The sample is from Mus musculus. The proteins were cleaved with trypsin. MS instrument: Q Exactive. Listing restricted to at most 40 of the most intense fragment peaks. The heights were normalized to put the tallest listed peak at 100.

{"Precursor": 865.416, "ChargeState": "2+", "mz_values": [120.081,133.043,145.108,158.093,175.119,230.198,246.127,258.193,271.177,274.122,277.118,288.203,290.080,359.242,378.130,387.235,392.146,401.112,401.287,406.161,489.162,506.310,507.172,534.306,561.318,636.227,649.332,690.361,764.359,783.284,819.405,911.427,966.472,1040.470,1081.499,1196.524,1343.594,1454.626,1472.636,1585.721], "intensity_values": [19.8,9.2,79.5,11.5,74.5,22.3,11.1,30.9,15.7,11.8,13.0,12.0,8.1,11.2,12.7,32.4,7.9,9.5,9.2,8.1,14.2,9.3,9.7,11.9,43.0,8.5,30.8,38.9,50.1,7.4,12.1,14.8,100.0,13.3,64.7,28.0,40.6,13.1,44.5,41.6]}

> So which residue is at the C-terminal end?
R = arginine.

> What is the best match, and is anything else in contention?
(itraq4)-IEFDDFEEC(cam)LLR, 99%

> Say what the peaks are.
m/z 175.12: y1
m/z 288.20: y2
m/z 401.29: y3
m/z 561.32: y4
m/z 690.36: y5
m/z 819.41: y6
m/z 966.47: y7
m/z 1081.50: y8
m/z 1196.52: y9
m/z 1343.59: y10
m/z 1472.64: y11
m/z 258.19: b1
m/z 387.24: b2
m/z 534.31: b3
m/z 649.33: b4
m/z 764.36: b5
m/z 911.43: b6
m/z 1040.47: b7
m/z 158.09: y1-NH3
m/z 271.18: y2-NH3
m/z 1454.63: y11-H2O
m/z 230.20: a1
m/z 359.24: a2
m/z 506.31: a3
m/z 246.13: C(cam)L-CO internal
m/z 274.12: C(cam)L internal
m/z 277.12: EF internal
m/z 290.08: EC(cam) internal
m/z 378.13: FDD internal
m/z 392.15: EFD internal
m/z 406.16: FEE internal
m/z 507.17: EFDD internal
m/z 120.08: immonium F
m/z 133.04: immonium C(cam)
m/z 145.11: whole tag